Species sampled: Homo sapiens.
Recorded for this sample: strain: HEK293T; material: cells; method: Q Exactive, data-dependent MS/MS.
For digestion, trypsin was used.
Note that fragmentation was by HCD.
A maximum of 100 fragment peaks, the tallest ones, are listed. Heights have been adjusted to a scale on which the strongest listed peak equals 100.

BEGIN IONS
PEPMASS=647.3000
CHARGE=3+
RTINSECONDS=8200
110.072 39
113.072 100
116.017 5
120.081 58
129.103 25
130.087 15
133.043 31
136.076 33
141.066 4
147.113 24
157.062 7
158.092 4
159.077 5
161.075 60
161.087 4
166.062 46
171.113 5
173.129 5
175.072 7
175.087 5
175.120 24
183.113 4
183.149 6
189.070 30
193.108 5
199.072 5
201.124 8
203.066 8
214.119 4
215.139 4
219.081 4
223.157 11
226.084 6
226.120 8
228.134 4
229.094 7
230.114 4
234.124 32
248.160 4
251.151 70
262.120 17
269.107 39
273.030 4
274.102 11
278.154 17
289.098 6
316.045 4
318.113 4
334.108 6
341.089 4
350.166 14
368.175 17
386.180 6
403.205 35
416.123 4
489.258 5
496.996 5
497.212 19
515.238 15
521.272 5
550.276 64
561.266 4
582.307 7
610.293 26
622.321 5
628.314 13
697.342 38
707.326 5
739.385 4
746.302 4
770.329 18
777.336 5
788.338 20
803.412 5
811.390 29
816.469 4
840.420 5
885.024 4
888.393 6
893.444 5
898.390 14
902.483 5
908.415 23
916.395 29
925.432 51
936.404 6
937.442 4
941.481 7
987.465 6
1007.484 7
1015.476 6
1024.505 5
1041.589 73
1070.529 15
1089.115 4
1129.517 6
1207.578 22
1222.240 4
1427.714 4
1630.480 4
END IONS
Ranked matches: {"ENDRIC[Carbamidomethyl]QVNNFFNNR": "99%"}
Theoretical neutral mass: 1938.8755 Da
Mass error: +1.4 ppm
Explained intensity: 35%
Bond coverage: 9 of 14
Taxon: Homo sapiens
Observed mass: 1938.878 Da
Order taken from the database: E1-I5
Fragment assignments: y4 (550.276) | imm. F (120.081) | y7 (925.432) | y5 (697.342) | y3 (403.205) | imm. C(cam) (133.043) | y6 (811.390) | b7 (916.395) | b5-H2O (610.293) | y1 (175.120) | y7-NH3 (908.415) | b6 (788.338) | b4-H2O (497.212) | b6-H2O (770.329) | b7-H2O (898.390) | b5 (628.314) | y8-NH3 (1007.484) | y3-NH3 (386.180) | b8 (1015.476) | b2-H2O (226.084) | b9 (1129.517) | y8 (1024.505) | y1-NH3 (158.092)